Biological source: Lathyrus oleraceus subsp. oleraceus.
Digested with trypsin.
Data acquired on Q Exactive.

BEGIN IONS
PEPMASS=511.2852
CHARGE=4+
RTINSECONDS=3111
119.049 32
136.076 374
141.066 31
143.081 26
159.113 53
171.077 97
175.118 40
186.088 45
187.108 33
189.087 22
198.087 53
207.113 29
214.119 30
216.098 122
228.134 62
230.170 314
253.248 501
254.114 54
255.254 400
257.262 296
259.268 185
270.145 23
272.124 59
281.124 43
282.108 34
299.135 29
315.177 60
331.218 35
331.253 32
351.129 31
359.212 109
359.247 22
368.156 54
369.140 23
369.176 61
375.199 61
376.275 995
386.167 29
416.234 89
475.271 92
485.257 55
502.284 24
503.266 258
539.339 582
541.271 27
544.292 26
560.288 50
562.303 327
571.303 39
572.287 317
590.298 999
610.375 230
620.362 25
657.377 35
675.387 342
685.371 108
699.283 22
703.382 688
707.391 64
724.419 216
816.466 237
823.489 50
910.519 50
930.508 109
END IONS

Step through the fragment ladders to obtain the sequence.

The 4+ precursor ion, m/z 511.2852, has neutral mass 2041.112 Da.

Series: y; read from: C-terminus; start: water plus a proton (19.018):
y1 376.275: +357.257 = K(+229.16)
y2 539.339: +163.064 = Y
y3 610.375: +71.036 = A
y4 724.419: +114.044 = N
y5 823.489: +99.070 = V
y6 910.519: +87.030 = S
From the end of the y ladder to the whole peptide (MH+): 1131.60 = an unassigned stretch

Stepping through the b ions from the N-terminus, beginning from a proton (1.007):
b1 359.212: +358.205 = E with the terminal +229.16
b2 416.234: +57.022 = G
b3 503.266: +87.032 = S
b4 590.298: +87.032 = S
b5 703.382: +113.084 = L/I
b6 816.466: +113.084 = L/I
b7 930.508: +114.042 = N

Across the two ladders, b 930.508 to the complement of y 910.519: 202.10 = perhaps T + T

That gives [+229.1629]-EGSSLLN[gap 202.10]SVNAYK[+229.1629]; these steps do not settle the rest. Any L could be I.

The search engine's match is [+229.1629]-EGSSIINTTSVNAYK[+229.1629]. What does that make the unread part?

Gap 202.10 -> TT (202.095)
Whole peptide: calculated 2041.110 Da, measured 2041.112.

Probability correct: 99%
Ion assignments:
ion	m/z
Y immonium	136.076
int(SV-CO)	159.113
int(TS-H2O)	171.077
int(NA)	186.088
int(SV)	187.108
int(TS)	189.087
int(NT-H2O)	198.087
int(VN)	214.119
int(NT)	216.098
int(IN)	228.134
tag ion	230.170
a1	331.218
b1	359.212
y1-NH3	359.247
y1	376.275
b2	416.234
a3	475.271
b3-H2O	485.257
b3	503.266
y2	539.339
a4	562.303
b4-H2O	572.287
b4	590.298
y3	610.375
a5	675.387
b5-H2O	685.371
b5	703.382
y4-NH3	707.391
y4	724.419
b6	816.466
y5	823.489
y6	910.519
b7	930.508